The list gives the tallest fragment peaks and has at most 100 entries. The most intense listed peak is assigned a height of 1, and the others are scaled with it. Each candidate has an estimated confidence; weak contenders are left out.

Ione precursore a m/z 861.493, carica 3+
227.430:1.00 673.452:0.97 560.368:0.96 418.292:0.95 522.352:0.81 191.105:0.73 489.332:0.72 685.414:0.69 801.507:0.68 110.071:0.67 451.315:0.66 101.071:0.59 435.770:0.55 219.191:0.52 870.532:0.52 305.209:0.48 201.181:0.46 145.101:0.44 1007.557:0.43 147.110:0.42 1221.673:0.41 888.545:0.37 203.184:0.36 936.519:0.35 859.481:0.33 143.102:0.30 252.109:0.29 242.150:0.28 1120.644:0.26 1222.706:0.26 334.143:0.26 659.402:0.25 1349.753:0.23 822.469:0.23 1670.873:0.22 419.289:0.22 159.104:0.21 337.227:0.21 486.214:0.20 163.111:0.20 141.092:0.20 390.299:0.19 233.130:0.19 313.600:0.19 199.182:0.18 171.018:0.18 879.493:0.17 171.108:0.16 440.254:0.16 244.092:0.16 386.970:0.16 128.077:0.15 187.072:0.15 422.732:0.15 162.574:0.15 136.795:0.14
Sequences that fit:
* [iTRAQ8plex]-IAALQSFADQLIAGGHYAK[iTRAQ8plex] (strong)
Modifications: an iTRAQ 8-plex tag on the N-terminus and an iTRAQ 8-plex tag on K19
Chemical formula: C104[13C]14H188N30[15N]2O32
Intensity explained: 58%
Bond coverage: 16 of 18
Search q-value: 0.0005
Annotation:
| m/z | ion |
|---|---|
| 101.071 | immonium Q |
| 110.071 | immonium H |
| 187.072 | internal AD |
| 242.150 | internal LQ |
| 244.092 | internal DQ |
| 252.109 | internal GGH |
| 305.209 | whole tag |
| 390.299 | a1 |
| 418.292 | b1 |
| 440.254 | y5^2 |
| 451.315 | y1 |
| 489.332 | b2 |
| 522.352 | y2 |
| 560.368 | b3 |
| 673.452 | b4 |
| 685.414 | y3 |
| 801.507 | b5 |
| 822.469 | y4 |
| 870.532 | b6-H2O |
| 879.493 | y5 |
| 888.545 | b6 |
| 936.519 | y6 |
| 1007.557 | y7 |
| 1120.644 | y8 |
| 1221.673 | b9 |
| 1349.753 | b10 |

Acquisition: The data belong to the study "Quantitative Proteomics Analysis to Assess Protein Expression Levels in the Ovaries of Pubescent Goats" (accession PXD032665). Source species: Capra hircus. Sample details: strain: Anhui white goat; material: ovary; itraq mix: prepubertal and pubertal ovaries. For digestion, trypsin was used. The instrument used was Q Exactive HF.